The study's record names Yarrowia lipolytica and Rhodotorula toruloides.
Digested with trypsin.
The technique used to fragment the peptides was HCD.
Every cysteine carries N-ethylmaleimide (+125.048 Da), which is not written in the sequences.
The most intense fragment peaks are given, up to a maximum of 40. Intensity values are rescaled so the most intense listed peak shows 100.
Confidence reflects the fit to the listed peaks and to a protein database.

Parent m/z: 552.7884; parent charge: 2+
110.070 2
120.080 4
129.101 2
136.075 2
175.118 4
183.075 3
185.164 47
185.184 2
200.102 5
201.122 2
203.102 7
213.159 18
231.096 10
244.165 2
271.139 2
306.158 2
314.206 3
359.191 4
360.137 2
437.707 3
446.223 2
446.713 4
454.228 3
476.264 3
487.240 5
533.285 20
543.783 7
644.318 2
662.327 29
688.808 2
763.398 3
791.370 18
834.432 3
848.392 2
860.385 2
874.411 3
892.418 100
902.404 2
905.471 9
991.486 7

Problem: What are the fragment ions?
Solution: y8 = 892.418, a2 = 185.164, y6 = 662.327, y5 = 533.285, b2 = 213.159, y7 = 791.370, TE internal = 231.096, prec-H2O++ = 543.783, y9 = 991.486, TE-CO internal = 203.102, y9-H2O++ = 487.240, y8++ = 446.713, y1 = 175.118, y8-H2O = 874.411, b3 = 314.206, y8-H2O++ = 437.707, y4 = 476.264, TEE internal = 360.137, y2 = 306.158, VT internal = 201.122, y6-H2O = 644.318

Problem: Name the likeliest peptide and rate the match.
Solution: LVTEEGGLMR - 99%